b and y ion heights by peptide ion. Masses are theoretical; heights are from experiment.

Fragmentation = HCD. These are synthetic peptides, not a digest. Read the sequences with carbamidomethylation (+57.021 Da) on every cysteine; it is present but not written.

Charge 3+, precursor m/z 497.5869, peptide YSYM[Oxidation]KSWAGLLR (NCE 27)
  175.119,"10.0" "y1"
  201.147,"1.0" "y3²⁺"
  251.103,"28.0" "b2"
  265.176,"2.0" "y5²⁺"
  288.203,"10.0" "y2"
  358.216,"1.0" "y6²⁺"
  401.287,"7.0" "y3"
  458.309,"62.0" "y4"
  465.780,"10.0" "y8²⁺"
  481.707,"5.0" "b7²⁺"
  529.346,"51.0" "y5"
  539.297,"29.0" "y9²⁺"
  561.201,"2.0" "b4"
  620.829,"68.0" "y10²⁺"
  664.345,"100.0" "y11²⁺"
  689.296,"1.0" "b5"
  715.425,"18.0" "y6"
  776.328,"3.0" "b6"
  802.457,"29.0" "y7"
  930.552,"18.0" "y8"
  1077.587,"2.0" "y9"

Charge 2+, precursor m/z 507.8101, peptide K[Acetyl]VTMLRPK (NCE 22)
  147.113,"10.0" "y1"
  244.166,"10.0" "y2"
  270.181,"38.0" "b2"
  371.229,"9.0" "b3"
  400.267,"8.0" "y3"
  502.269,"2.0" "b4"
  513.351,"10.0" "y4"
  644.391,"13.0" "y5"
  745.439,"100.0" "y6"
  771.455,"14.0" "b6"
  844.507,"3.0" "y7"

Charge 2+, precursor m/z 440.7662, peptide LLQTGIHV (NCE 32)
  118.086,"28.0" "y1"
  227.175,"18.0" "b2"
  255.145,"100.0" "y2"
  368.229,"5.0" "y3"
  425.251,"23.0" "y4"
  526.298,"41.0" "y5"
  654.357,"24.0" "y6"
  767.441,"24.0" "y7"

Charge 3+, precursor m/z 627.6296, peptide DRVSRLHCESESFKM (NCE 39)
  150.058,"30.0" "y1"
  272.135,"11.0" "b2"
  278.153,"41.0" "y2"
  307.672,"3.0" "b5²⁺"
  371.204,"2.0" "b3"
  425.222,"3.0" "y3"
  432.744,"19.0" "b7²⁺"
  458.236,"2.0" "b4"
  512.254,"2.0" "y4"
  512.759,"6.0" "b8²⁺"
  577.280,"32.0" "b9²⁺"
  620.796,"19.0" "b10²⁺"
  685.318,"100.0" "b11²⁺"
  712.326,"5.0" "y11²⁺"
  728.328,"6.0" "y6"
  728.833,"73.0" "b12²⁺"
  802.368,"21.0" "b13²⁺"
  864.480,"2.0" "b7"
  866.415,"7.0" "b14²⁺"

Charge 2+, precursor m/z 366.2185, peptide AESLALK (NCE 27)
  147.113,"15.0" "y1"
  201.087,"36.0" "b2"
  260.197,"21.0" "y2"
  288.119,"3.0" "b3"
  331.234,"21.0" "y3"
  401.203,"3.0" "b4"
  444.318,"8.0" "y4"
  531.350,"100.0" "y5"
  660.393,"25.0" "y6"

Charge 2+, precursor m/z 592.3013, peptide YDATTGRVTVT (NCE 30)
  120.066,"18.0" "y1"
  219.134,"12.0" "y2"
  279.098,"100.0" "b2"
  350.135,"24.0" "b3"
  383.180,"2.0" "b7²⁺"
  432.714,"3.0" "b8²⁺"
  451.182,"5.0" "b4"
  483.238,"7.0" "b9²⁺"
  575.351,"2.0" "y5"
  632.373,"26.0" "y6"
  733.420,"46.0" "y7"
  765.353,"5.0" "b7"
  834.468,"39.0" "y8"
  864.421,"6.0" "b8"
  905.505,"51.0" "y9"
  965.469,"17.0" "b9"
  1020.532,"22.0" "y10"
  1064.537,"6.0" "b10"

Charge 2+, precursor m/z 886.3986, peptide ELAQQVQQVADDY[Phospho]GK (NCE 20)
  147.113,"3.0" "y1"
  204.134,"25.0" "y2"
  314.171,"5.0" "b3"
  442.230,"17.0" "b4"
  447.164,"19.0" "y3"
  562.191,"26.0" "y4"
  570.288,"35.0" "b5"
  665.787,"7.0" "y11²⁺"
  669.357,"55.0" "b6"
  677.218,"56.0" "y5"
  729.817,"76.0" "y12²⁺"
  748.255,"100.0" "y6"
  765.335,"87.0" "y13²⁺"
  797.415,"17.0" "b7"
  821.877,"4.0" "y14²⁺"
  847.323,"49.0" "y7"
  925.474,"27.0" "b8"
  975.382,"30.0" "y8"
  1024.542,"44.0" "b9"
  1095.579,"20.0" "b10"
  1103.441,"56.0" "y9"
  1202.509,"62.0" "y10"
  1330.568,"29.0" "y11"

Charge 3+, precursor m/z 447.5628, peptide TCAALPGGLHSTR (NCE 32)
  175.119,"2.0" "y1"
  250.632,"4.0" "y4²⁺"
  262.086,"11.0" "b2"
  276.167,"2.0" "y2"
  333.123,"4.0" "b3"
  335.685,"3.0" "y6²⁺"
  363.199,"8.0" "y3"
  364.196,"9.0" "y7²⁺"
  404.160,"2.0" "b4"
  412.722,"100.0" "y8²⁺"
  469.264,"8.0" "y9²⁺"
  500.258,"12.0" "y4"
  613.342,"2.0" "y5"
  670.363,"5.0" "y6"
  727.385,"18.0" "y7"
  824.437,"49.0" "y8"
  937.521,"1.0" "y9"
  1008.559,"1.0" "y10"